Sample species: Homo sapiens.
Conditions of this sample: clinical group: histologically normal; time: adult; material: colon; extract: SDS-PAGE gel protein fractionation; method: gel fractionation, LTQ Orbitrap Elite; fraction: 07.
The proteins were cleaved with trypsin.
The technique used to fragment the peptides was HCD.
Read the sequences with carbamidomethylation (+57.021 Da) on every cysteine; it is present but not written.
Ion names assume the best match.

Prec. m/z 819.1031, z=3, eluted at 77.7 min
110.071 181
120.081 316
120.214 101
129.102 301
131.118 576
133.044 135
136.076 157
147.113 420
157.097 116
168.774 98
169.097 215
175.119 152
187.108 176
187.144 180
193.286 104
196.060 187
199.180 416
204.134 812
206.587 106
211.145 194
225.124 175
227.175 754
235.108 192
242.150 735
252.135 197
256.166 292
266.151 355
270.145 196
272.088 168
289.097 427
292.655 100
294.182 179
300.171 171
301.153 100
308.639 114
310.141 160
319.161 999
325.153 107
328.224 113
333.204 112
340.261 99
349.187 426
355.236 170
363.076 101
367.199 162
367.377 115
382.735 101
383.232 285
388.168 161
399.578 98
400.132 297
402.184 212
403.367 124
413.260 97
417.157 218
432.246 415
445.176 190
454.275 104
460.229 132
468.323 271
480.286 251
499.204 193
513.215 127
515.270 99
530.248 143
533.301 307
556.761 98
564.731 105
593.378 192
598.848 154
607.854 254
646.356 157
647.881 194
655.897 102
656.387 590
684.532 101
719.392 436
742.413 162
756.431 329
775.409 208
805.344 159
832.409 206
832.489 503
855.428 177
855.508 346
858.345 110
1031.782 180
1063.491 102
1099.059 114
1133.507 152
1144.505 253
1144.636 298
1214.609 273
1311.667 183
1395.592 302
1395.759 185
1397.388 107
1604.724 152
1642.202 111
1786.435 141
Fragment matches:
147.113 y1 +K
204.134 y2 +G
319.161 y3 +N[+0.9840]
432.246 y4 +L
533.301 y5 +T
227.175 b2 +LL
340.261 b3 +L
468.323 b4 +Q
129.102 y1-H2O
187.108 y2-NH3
301.153 y3-H2O
598.848 y11-H2O++
199.180 a2
252.135 int PAT-H2O
266.151 int PPA
270.145 int PAT
310.141 int DPP
328.224 int TII
355.236 int LLQ
367.199 int PPAT
383.232 int PATI
388.168 int CQV
402.184 int LQC
417.157 int QCQ
480.286 int PPATI
133.044 immonium C(cam)
Plausible peptides:
- LLLQCQVSSDPPATIIWTLN[+0.9840]GK, 0.90
Mods: deamidation on N20; Formula: C110H179N27O34S; Theoretical neutral mass: 2454.2828 Da; Mass error: +1.9 ppm; Backbone bonds with an ion: 8 of 21; Neutral mass: 2454.287 Da